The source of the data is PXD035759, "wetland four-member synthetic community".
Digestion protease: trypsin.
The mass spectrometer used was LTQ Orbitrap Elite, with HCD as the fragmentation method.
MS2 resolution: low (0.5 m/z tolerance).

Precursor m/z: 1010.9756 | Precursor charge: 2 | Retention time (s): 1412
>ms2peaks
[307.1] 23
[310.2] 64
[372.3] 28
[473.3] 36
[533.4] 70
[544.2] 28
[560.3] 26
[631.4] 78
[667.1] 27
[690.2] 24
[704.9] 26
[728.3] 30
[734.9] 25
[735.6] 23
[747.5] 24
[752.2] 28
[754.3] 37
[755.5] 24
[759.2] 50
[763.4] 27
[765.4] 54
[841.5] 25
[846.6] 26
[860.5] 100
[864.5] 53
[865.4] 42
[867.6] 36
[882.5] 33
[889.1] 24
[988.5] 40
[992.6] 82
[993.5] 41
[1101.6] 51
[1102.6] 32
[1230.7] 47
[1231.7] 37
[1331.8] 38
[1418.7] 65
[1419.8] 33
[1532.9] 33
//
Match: VSSNTNSTELQTQASYYK [0.99]
Modified residues: none | Elemental formula: C85H133N23O34 | Explained intensity: 49% | Backbone bonds with an ion: 12 of 17 | From protein: Beta-xylanase (xyn10A, Q0PRN5) | Position in protein: 271-288 | Species: Ruminiclostridium cellulolyticum | Observed mass: 2019.937 Da | Stretches of unproven order: V1-T5, Y17-K18
Annotated peaks: 310.2 = y2; 473.3 = y3; 560.3 = y4; 631.4 = y5; 759.2 = y6; 860.5 = y7; 988.5 = y8; 1101.6 = y9; 1230.7 = y10; 1331.8 = y11; 1418.7 = y12; 1532.9 = y13; 690.2 = b7; 763.4 = a8; 1102.6 = y9+i; 1231.7 = y10+i; 1419.8 = y12+i